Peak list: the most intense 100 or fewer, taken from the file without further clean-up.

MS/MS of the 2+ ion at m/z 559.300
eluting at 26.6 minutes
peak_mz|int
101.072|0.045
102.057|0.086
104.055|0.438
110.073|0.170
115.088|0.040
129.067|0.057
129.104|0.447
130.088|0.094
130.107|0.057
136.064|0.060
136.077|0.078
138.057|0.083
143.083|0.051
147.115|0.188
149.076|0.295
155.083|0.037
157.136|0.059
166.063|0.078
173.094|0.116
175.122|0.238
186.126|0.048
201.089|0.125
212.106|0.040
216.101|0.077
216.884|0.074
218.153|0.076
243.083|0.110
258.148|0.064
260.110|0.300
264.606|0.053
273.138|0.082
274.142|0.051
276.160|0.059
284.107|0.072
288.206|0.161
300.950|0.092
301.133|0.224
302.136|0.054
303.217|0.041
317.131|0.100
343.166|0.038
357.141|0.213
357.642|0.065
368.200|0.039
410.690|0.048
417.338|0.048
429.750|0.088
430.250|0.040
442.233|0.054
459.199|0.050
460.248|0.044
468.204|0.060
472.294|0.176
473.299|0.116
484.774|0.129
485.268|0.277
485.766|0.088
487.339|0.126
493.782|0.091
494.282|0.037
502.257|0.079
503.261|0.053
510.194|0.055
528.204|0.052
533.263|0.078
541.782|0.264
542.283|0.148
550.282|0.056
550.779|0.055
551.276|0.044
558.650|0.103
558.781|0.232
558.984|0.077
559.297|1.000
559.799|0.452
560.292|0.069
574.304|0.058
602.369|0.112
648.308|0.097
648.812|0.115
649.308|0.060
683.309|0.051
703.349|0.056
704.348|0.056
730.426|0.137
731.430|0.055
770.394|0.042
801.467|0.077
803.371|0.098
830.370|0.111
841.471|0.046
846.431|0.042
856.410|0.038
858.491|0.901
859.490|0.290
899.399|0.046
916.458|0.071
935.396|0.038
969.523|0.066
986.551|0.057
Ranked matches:
- MQGAQDALKR (very high)
Mods: none
Theoretical neutral mass: 1116.5710 Da
Share of listed intensity explained: 45%
Backbone bonds with an ion: 8 of 9
Observed mass: 1116.585 Da
Order not fixed by the main ion series: A7-L8
Peaks accounted for:
* 101.07 = imm Q
* 104.06 = imm M
* 175.12 = y1
* 243.08 = b2-NH3
* 260.11 = b2
* 303.22 = y2
* 317.13 = b3
* 429.75 = y8 2+
* 430.25 = y8 2+ M+1
* 484.77 = y9-H2O 2+
* 485.27 = y9-NH3 2+
* 485.77 = y9-NH3 2+ M+1
* 487.34 = y4
* 493.78 = y9 2+
* 494.28 = y9 2+ M+1
* 559.30 = prec 2+
* 559.80 = prec 2+ M+1
* 602.37 = y5
* 730.43 = y6
* 731.43 = y6 M+1
* 801.47 = y7
* 841.47 = y8-NH3
* 858.49 = y8
* 859.49 = y8 M+1
* 969.52 = y9-NH3
* 986.55 = y9

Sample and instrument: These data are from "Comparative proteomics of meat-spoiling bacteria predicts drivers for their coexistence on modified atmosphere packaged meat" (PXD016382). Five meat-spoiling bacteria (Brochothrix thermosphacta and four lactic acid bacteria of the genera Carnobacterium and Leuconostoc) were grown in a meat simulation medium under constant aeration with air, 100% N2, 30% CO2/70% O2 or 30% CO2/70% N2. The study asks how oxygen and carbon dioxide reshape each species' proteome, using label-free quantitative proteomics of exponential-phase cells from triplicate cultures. Sample conditions: material: bacterial cells; medium: meat simulation medium; time: exponential growth phase. Cleavage enzyme: trypsin. Fragmentation was carried out by HCD, with Q Exactive HF-X as the instrument.